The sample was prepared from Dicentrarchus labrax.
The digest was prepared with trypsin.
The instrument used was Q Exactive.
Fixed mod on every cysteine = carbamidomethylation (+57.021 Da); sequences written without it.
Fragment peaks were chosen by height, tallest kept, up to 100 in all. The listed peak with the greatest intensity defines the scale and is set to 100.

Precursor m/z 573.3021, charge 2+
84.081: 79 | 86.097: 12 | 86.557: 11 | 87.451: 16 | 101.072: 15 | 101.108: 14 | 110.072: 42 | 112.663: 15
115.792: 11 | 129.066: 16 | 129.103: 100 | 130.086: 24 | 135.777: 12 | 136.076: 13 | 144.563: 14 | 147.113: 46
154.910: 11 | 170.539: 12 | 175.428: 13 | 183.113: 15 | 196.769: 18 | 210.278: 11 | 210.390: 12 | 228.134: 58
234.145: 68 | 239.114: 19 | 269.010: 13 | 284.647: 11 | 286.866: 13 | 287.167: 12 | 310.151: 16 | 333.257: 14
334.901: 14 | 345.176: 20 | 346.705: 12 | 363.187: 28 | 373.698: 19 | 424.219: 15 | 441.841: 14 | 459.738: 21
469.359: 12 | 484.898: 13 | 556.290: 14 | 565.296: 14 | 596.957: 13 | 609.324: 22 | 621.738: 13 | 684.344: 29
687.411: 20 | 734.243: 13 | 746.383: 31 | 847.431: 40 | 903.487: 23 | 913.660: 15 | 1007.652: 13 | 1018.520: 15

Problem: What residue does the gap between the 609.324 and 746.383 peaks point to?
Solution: gap=137.059; residue=histidine (H); residue mass=137.059

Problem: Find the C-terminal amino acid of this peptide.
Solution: K, that is, lysine.

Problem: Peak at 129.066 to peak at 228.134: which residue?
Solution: The peaks are 99.068 apart, matching valine (V) with residue mass 99.068.

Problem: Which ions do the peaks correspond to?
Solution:
147.113,y1
234.145,y2
363.187,y3
609.324,y5
746.383,y6
373.698,y6++
847.431,y7
424.219,y7++
459.738,y8++
129.066,b2
228.134,b3
684.344,b7
129.103,y1-H2O
130.086,y1-NH3
345.176,y3-H2O
101.072,a2
239.114,internal-TH
310.151,internal-ATH
84.081,imm(K-NH3)
101.108,imm(K)
110.072,imm(H)

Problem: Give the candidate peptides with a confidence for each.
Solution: AGVATHFVESK
P(correct): 0.99